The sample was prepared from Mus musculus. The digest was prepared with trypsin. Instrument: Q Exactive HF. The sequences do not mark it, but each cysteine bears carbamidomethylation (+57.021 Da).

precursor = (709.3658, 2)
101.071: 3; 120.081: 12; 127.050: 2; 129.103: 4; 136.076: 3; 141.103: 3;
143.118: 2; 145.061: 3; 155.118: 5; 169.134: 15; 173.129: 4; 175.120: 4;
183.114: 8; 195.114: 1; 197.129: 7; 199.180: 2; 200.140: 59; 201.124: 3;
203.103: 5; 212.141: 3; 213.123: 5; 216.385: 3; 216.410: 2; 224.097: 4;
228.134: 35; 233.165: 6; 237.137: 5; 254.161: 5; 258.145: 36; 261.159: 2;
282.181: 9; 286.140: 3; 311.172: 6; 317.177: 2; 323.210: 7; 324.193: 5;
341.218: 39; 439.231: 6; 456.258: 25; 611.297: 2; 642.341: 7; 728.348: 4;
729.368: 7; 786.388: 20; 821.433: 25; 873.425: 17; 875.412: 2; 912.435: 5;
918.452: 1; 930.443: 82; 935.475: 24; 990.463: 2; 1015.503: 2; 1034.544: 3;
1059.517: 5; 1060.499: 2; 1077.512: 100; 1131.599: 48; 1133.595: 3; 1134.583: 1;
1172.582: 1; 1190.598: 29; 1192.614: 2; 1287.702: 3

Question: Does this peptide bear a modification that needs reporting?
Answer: None to report.

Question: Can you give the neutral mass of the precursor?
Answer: 1416.717 Da, calculated as (m/z − 1.00728) × 2.

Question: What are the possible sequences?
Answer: NLLFGSGSWPRPS 99%

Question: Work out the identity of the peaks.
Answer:
120.081  F immonium
127.050  int GS-H2O
145.061  int GS
200.140  a2+
203.103  y2+
228.134  b2+
233.165  int LF-CO
254.161  int PR
261.159  int LF
323.210  b3-H2O+
324.193  b3-NH3+
341.218  b3+
439.231  y4-NH3+
456.258  y4+
642.341  y5+
729.368  y6+
786.388  y7+
873.425  y8+
912.435  y9-H2O+
930.443  y9+
1059.517  b10+
1077.512  y10+
1172.582  y11-H2O+
1190.598  y11+

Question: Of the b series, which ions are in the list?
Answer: b2, b3 and b10.

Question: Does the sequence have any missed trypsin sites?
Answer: It has none.

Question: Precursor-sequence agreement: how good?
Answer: Compared with the calculated m/z (709.3648), the error amounts to +1.4 ppm.